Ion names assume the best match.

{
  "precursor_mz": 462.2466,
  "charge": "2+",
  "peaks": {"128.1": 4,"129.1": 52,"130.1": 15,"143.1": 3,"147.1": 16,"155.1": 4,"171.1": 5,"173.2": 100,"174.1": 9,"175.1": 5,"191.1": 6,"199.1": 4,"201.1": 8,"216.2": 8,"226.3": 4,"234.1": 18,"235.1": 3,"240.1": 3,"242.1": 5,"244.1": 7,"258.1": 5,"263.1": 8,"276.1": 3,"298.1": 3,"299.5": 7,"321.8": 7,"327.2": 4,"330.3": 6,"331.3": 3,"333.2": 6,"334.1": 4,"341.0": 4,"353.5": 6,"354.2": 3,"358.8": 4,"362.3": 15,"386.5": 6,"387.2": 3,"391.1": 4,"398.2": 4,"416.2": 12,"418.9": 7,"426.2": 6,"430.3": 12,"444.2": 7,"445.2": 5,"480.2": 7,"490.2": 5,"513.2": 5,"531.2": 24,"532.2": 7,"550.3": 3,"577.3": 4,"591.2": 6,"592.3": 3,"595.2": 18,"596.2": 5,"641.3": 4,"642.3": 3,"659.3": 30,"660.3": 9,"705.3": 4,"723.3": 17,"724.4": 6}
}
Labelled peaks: 173.2: a2; 129.1: y1-18; 234.1: y2; 595.2: y5; 723.3: y6; 147.1: y1; 362.3: y6^2; 416.2: a4; 216.2: y2-18; 201.1: b2; 444.2: b4; 480.2: y4; 333.2: y3; 426.2: b4-18; 724.4: y6 M+1; 591.2: b5; 596.2: y5 M+1; 577.3: y5-18; 705.3: y6-18
Best match: SLKDM[Oxidation]VSK, 0.99
Modified residues: oxidation on M5; Elemental formula: C38H70N10O14S; Calculated mass: 922.4794 Da; From protein: 6-phosphogluconate dehydrogenase, decarboxylating (Pgd, P85968); Protein positions: 57-64; Species: Rattus norvegicus; Order not fixed by the main ion series: S1-L2

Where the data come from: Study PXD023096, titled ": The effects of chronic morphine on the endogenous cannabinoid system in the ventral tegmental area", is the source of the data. Origin (species): Rattus norvegicus. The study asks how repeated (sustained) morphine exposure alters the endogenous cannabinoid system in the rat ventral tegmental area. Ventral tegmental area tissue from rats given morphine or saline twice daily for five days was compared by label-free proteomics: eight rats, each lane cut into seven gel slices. Acquisition instrument: Orbitrap Fusion Lumos. Fragment m/z values are accurate only to about 0.5.